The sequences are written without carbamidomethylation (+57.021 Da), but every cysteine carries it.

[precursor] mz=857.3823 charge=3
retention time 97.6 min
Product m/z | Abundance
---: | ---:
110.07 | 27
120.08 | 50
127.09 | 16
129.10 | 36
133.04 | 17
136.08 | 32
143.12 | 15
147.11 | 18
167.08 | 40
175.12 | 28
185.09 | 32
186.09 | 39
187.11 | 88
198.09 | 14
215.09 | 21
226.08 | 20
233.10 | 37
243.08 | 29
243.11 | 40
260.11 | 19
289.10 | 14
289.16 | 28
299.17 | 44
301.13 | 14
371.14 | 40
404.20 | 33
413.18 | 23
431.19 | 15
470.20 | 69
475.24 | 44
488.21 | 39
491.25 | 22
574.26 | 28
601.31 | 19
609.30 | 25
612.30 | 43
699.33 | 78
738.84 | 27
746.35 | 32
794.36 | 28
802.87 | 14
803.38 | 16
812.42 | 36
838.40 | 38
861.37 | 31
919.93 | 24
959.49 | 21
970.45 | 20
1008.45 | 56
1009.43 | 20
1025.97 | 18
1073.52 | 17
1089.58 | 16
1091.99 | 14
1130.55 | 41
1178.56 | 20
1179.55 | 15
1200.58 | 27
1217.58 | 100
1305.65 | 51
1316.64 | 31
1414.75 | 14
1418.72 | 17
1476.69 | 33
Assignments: 175.12 y1, 289.16 y2, 475.24 y3, 612.30 y4, 699.33 y5, 812.42 y6, 959.49 y7, 1073.52 y8, 1130.55 y9, 1217.58 y10, 609.30 y10^2+, 1316.64 y11, 1476.69 y12, 738.84 y12^2+, 802.87 y13^2+, 838.40 y14^2+, 919.93 y15^2+, 970.45 y16^2+, 794.36 y13-NH3^2+, 1025.97 y17-NH3^2+, 243.08 b2-H2O, 371.14 b3-H2O, 233.10 a2, 187.11 int VS, 243.11 int QN, 260.11 int MQ, 289.10 int QC, 301.13 int WN, 110.07 imm. H, 120.08 imm. F, 133.04 imm. C(cam), 136.08 imm. Y, 803.38 y13^2+ isotope
Putative peptide: EMQNQTYAQCVSGNFLSHWNR, probability 99%
PTMs: only the fixed ones
Elemental formula: C109H160N34O35S2
Share of listed intensity explained: 57%
From protein: Probable enoyl-CoA hydratase, mitochondrial (GEV33_011823, A0A8J6HAW5)
Taxon: Tenebrio molitor
Precursor neutral mass: 2569.125 Da
Stretches of unproven order: E1-Q5

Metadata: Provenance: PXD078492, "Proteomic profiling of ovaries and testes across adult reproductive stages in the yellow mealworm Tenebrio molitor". The sample was prepared from Tenebrio molitor. Recorded for this sample: material: ovary; time: 1 days post-eclosion. The protease used was trypsin. Recorded with HCD fragmentation (instrument: Q Exactive HF).